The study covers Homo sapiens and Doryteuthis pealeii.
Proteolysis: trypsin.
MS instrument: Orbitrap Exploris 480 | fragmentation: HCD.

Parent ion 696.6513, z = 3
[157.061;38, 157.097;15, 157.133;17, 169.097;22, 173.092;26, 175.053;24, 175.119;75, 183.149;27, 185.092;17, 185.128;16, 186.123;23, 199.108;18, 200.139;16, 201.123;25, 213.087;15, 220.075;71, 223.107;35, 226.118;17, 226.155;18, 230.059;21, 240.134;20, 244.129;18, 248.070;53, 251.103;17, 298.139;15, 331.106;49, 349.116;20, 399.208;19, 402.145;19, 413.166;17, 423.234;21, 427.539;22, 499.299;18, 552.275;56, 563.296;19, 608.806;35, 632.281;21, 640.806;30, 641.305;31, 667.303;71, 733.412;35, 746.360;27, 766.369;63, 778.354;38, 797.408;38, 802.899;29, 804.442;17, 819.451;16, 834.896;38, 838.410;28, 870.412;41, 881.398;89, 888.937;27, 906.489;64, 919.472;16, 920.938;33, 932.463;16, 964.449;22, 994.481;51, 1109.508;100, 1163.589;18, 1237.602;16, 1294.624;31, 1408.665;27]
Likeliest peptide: C(+57.02)STALM(+15.99)NGKDLDVDETFR
Confidence: very high
Modifications: carbamidomethylation on C1 and oxidation on M6; Calculated monoisotopic mass: 2086.9300 Da; Intensity explained: 61%; Protein: Sodium/potassium-transporting ATPase subunit alpha (A4LAB2); Residues: 523-540; Observed mass: 2086.932 Da
Peak labels: 157.133 = internal-AL-CO; 173.092 = internal-TA; 175.119 = y1; 185.128 = internal-AL; 186.123 = internal-GK; 220.075 = a2; 230.059 = b2-H2O; 244.129 = internal-KD; 248.070 = b2; 331.106 = b3-H2O; 349.116 = b3; 402.145 = b4-H2O; 423.234 = y3; 552.275 = y4; 667.303 = y5; 746.360 = y13-CH4SO^2; 766.369 = y6; 778.354 = y13^2; 802.899 = y14-CH4SO^2; 834.896 = y14^2; 838.410 = y15-CH4SO^2; 870.412 = y15^2; 881.398 = y7; 888.937 = y16-CH4SO^2; 920.938 = y16^2; 964.449 = y17^2; 994.481 = y8; 1109.508 = y9; 1237.602 = y10; 1294.624 = y11; 1408.665 = y12